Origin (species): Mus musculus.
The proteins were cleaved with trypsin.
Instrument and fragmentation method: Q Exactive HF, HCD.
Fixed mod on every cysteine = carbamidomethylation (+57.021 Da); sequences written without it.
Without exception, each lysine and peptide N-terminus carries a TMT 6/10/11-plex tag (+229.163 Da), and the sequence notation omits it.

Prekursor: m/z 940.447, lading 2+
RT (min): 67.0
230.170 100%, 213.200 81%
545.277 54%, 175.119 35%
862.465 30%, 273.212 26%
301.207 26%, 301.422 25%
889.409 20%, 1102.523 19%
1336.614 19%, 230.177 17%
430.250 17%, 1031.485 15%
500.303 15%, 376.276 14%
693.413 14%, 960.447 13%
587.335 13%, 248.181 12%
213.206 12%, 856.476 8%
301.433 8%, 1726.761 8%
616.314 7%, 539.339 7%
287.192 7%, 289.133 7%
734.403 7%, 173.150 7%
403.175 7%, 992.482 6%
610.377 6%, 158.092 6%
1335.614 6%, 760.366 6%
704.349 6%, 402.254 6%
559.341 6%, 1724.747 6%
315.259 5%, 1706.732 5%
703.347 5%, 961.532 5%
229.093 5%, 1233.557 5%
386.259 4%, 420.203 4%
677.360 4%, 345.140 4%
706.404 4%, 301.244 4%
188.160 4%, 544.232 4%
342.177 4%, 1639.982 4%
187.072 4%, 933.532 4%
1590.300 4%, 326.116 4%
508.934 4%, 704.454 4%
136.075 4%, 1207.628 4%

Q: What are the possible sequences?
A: AEDASGEAAAMLNNMR (confident, 99%)

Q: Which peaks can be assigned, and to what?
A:
175.119 y1
420.203 y3
1335.614 y13
301.207 b1
430.250 b2
545.277 b3
616.314 b4
703.347 b5
760.366 b6
889.409 b7
960.447 b8
1031.485 b9
1102.523 b10
1233.557 b11
158.092 y1-NH3
289.133 y2-NH3
403.175 y3-NH3
273.212 a1
402.254 a2
342.177 int(LNN)
345.140 int(ASGE)
230.170 tag ion

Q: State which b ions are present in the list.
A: b1, b2, b3, b4, b5, b6, b7, b8, b9, b10 and b11.

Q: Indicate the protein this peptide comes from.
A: Solute carrier family 12 member 5 (Slc12a5, Q91V14), residues 239 to 254.

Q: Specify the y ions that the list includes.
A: y1, y3 and y13.

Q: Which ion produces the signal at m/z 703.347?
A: The ion at m/z 703.347 is b5, corresponding to the first 5 residues (AEDAS), charge 1+.